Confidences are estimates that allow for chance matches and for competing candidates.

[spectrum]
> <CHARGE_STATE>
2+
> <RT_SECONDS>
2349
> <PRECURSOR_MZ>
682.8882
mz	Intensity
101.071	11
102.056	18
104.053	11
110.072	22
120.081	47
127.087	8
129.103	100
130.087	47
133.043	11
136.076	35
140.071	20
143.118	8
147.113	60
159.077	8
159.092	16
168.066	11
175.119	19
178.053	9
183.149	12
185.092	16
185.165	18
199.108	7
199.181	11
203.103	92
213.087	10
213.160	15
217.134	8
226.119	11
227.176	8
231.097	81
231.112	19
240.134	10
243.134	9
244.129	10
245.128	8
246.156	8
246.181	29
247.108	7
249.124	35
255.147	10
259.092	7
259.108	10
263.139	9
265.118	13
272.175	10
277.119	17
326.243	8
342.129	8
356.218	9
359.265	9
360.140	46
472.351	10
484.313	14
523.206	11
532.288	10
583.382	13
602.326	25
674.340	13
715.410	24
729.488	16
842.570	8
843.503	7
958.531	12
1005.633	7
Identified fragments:
  147.113 y1 +K
  246.181 y2 +V
  359.265 y3 +L
  472.351 y4 +L
  729.488 y6 +KE
  842.570 y7 +I
  1005.633 y8 +Y
  231.097 b2 +TE
  360.140 b3 +E
  523.206 b4 +Y
  129.103 y1-H2O
  130.087 y1-NH3
  583.382 y5-H2O
  213.087 b2-H2O
  342.129 b3-H2O
  203.103 a2
  326.243 int LLV
  356.218 int ELL
  484.313 int IKEL
  102.056 imm. E
  136.076 imm. Y
Match: TEEYIKELLVK, probability 99%
Formula: C63H105N13O20
Theoretical neutral mass: 1363.7599 Da
Error: +1.4 ppm
Matched intensity: 52%
Cleavages seen: 8 of 10
Observed mass: 1363.762 Da

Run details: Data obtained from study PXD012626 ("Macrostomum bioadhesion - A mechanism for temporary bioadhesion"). The sample derives from Macrostomum lignano. The study identifies the proteins behind temporary adhesion in the flatworm Macrostomum lignano. Adhesive footprints from intact and tail-amputated worms, deglycosylated tail tissue, and lectin PNA pull-downs with blocked-lectin controls were analysed by LC-MS/MS after digestion with different proteases. Conditions of this sample: strain: DV1. Peptides were generated by digestion with trypsin. Acquisition details: instrument Q Exactive, fragmentation HCD.